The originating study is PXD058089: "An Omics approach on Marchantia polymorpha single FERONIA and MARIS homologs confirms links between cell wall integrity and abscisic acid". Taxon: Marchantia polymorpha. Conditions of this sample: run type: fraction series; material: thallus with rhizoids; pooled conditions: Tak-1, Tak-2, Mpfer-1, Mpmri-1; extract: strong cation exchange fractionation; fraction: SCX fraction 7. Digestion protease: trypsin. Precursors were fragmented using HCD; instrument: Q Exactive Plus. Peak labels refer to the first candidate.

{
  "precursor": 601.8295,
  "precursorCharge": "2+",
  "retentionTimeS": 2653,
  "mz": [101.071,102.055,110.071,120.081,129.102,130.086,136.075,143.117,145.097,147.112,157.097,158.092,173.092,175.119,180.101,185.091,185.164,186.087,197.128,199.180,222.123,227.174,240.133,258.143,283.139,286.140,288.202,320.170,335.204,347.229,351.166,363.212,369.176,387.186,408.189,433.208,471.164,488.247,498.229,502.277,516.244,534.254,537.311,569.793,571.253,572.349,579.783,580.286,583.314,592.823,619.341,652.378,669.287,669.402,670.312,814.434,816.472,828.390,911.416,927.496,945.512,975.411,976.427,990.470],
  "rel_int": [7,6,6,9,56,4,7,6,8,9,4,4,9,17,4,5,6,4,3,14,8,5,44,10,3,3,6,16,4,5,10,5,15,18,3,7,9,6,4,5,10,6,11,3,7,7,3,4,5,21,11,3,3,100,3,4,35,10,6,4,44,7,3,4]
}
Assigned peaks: 175.119 y1 +R, 288.202 y2 +L, 572.349 y5 +GQV, 669.402 y6 +P, 335.204 y6++, 816.472 y7 +F, 945.512 y8 +E, 537.311 y9++ +K, 258.143 b2 +EK, 387.186 b3 +E, 534.254 b4 +F, 158.092 y1-NH3, 652.378 y6-NH3, 927.496 y8-H2O, 240.133 b2-H2O, 369.176 b3-H2O, 516.244 b4-H2O, 670.312 b6-H2O, 102.055 a1, 592.823 prec-H2O++, 186.087 internal-GQ, 283.139 internal-PGQ, 101.071 Imm-Q, 120.081 Imm-F
Suggested sequence: EKEFPGQVLR 0.99
Modified residues: none
Chemical formula: C54H87N15O16
Error: -0.9 ppm
Matched intensity: 57%
Bonds covered: 7 of 9
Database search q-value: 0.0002
Observed mass: 1201.644 Da
Order not fixed by the main ion series: G6-V8